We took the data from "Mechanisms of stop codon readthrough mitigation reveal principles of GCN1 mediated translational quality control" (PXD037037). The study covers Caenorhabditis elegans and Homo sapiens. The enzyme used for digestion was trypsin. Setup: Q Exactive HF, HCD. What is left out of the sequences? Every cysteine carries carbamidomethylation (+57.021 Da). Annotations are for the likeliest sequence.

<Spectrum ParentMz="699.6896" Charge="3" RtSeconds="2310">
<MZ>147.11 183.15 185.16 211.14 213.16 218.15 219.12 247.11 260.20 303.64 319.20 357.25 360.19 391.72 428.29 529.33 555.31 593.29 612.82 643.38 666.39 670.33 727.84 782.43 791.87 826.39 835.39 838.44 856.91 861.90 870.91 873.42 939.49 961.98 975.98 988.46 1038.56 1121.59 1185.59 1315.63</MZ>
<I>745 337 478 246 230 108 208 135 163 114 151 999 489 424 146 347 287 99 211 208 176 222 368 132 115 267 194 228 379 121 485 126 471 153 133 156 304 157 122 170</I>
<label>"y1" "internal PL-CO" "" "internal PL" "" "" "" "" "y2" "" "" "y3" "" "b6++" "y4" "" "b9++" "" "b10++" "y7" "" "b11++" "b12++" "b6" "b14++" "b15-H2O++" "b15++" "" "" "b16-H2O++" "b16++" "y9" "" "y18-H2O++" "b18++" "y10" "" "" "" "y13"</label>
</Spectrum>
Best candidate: RRKPEDVLDDDDAGSAPLK (99%)
Chemical formula: C87H145N27O33
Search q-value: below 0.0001
Source protein: Basigin (BSG, P35613)
Residues: 348-366
Protein's organism: Homo sapiens
Order not shown by the fragments: R1-D6, V7-D9, A13-G14
Apparently also in the isolation window: VIM(ox)VTGDHPITAK (2+, m/z 699.38): b2 = 213.16, y2 = 218.15, y3 = 319.20, b3 = 360.19, y5 = 529.33, y6 = 666.39, y8 = 838.44, y9 = 939.49, y10 = 1038.56, y11 = 1185.59